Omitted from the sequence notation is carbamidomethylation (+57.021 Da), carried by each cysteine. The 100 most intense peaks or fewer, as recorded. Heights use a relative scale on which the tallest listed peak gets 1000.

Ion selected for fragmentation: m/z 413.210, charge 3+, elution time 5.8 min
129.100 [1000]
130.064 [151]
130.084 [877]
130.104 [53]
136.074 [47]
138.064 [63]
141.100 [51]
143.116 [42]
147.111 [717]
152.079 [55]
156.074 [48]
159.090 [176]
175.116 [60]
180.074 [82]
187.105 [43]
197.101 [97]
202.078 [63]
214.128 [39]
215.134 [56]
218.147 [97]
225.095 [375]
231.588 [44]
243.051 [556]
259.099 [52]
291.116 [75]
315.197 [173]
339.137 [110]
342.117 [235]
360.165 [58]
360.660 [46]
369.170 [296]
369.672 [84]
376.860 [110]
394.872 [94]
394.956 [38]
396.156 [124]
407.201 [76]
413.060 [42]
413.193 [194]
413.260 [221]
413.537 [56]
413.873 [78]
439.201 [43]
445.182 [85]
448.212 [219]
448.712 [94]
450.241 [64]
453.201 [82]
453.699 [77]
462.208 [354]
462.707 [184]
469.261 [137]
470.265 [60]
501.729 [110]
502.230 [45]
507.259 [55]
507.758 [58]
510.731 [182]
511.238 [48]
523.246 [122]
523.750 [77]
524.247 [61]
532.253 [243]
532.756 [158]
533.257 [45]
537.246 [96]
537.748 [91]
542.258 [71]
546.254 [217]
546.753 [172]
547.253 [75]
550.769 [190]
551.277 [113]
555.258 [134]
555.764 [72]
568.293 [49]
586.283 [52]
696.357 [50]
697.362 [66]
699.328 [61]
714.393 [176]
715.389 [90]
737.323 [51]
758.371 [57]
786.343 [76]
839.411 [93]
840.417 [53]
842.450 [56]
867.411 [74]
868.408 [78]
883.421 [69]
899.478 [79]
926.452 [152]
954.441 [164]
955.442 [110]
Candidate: HSNGQGRWPAK (confidence 99%)
Formula: C53H80N20O15
Calculated monoisotopic mass: 1236.6112 Da
Backbone bonds with an ion: 8 of 10
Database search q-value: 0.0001
Stretches of unproven order: H1-S2, G6-R7
Fragment matches: y1-H2O = 129.100 | y1-NH3 = 130.084 | y1-H2O iso1 = 130.104 | y1 = 147.111 | W immonium = 159.090 | a2 = 197.101 | internal-SN = 202.078 | internal-GR = 214.128 | y2 = 218.147 | b2 = 225.095 | internal-SNG = 259.099 | y3 = 315.197 | b3 = 339.137 | b7-H2O²⁺ = 360.165 | b7-NH3²⁺ = 360.660 | b7²⁺ = 369.170 | b7²⁺ iso1 = 369.672 | b4 = 396.156 | precursor-H2O³⁺ = 407.201 | y8²⁺ = 450.241 | b8-H2O²⁺ = 453.201 | b8-H2O²⁺ iso1 = 453.699 | b8²⁺ = 462.208 | b8²⁺ iso1 = 462.707 | b9-H2O²⁺ = 501.729 | b9-H2O²⁺ iso1 = 502.230 | y9²⁺ = 507.259 | y9²⁺ iso1 = 507.758 | b9²⁺ = 510.731 | b9²⁺ iso1 = 511.238 | b10-H2O²⁺ = 537.246 | b10-H2O²⁺ iso1 = 537.748 | y10-NH3²⁺ = 542.258 | b10²⁺ = 546.254 | b10²⁺ iso1 = 546.753 | b10²⁺ iso2 = 547.253 | y6-NH3 = 697.362 | y6 = 714.393 | y7 = 842.450 | y8 = 899.478

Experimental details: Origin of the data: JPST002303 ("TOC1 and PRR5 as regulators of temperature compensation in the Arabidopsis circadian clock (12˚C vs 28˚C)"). The biological source of the sample is Arabidopsis thaliana. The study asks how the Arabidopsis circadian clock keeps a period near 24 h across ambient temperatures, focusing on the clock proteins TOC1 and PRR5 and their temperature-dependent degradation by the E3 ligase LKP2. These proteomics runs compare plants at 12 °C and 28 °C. Digestion was done with trypsin. Fragment spectra were generated by HCD and measured on Orbitrap Exploris 480.